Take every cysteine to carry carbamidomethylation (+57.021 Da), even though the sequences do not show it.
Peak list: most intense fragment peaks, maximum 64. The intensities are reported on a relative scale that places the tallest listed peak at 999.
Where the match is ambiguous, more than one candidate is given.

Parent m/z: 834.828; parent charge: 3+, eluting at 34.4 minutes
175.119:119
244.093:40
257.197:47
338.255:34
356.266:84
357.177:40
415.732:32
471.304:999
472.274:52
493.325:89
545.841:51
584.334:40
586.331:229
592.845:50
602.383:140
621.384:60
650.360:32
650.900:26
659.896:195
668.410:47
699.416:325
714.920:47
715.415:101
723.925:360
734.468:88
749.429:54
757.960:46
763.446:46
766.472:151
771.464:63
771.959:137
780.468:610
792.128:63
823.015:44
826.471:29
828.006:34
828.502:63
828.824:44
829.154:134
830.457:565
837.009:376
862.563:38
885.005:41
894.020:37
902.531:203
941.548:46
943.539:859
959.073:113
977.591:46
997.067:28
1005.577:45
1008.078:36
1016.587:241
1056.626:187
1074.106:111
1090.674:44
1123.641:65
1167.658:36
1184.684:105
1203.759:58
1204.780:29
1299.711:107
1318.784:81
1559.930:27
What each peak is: {"y4": 471.304, "y8": 943.539, "b13^2": 780.468, "y7": 830.457, "b14^2": 837.009, "b12^2": 723.925, "y6": 699.416, "b17^2": 1016.587, "y5": 586.331, "b15^2": 902.531, "b11^2": 659.896, "y9": 1056.626, "b10^2": 602.383, "b13-NH3^2": 771.959, "prec-NH3^3": 829.154, "y1": 175.119, "b16^2": 959.073, "y18^2": 1074.106, "y11": 1299.711, "y10": 1184.684, "b12-NH3^2": 715.415, "b4": 493.325, "b6": 734.468, "b3": 356.266, "b11": 1318.784, "y19^2": 1123.641, "b13-H2O^2": 771.464, "b14-NH3^2": 828.502, "y20^3": 792.128, "b5": 621.384, "b10": 1203.759, "y19^3": 749.429, "y8^2": 472.274, "b9^2": 545.841, "y10^2": 592.845, "b2": 257.197, "b12-H2O^2": 714.920, "y16^2": 941.548, "b8": 977.591, "y13^2": 763.446, "y17^2": 1005.577, "prec-H2O^3": 828.824, "b9": 1090.674, "y15^2": 885.005, "y10-NH3^2": 584.334, "DQ internal": 244.093, "LDQ internal": 357.177, "b7": 862.563, "b15-NH3^2": 894.020, "y10-NH3": 1167.658, "b17-NH3^2": 1008.078, "b3-H2O": 338.255, "b14-H2O^2": 828.006, "y7^2": 415.732, "y11^2": 650.360, "y17-NH3^2": 997.067, "b13": 1559.930}
Leading candidate: KKVHQLKDLLDQILMLDPAKR, high
Mods: none | Theoretical neutral mass: 2501.4516 Da | Matched intensity: 96% | Cleavages seen: 18 of 20 | Organism: Homo sapiens | Residues the ladder does not order: P18-K20

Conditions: The sample material stems from Homo sapiens. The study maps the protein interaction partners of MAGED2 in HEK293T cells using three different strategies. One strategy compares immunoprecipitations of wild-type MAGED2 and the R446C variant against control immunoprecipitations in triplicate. Experimental condition: strain: HEK293T; material: cells; treatment: control immunoprecipitation. The sample was digested using trypsin. For these spectra the fragmentation method was HCD.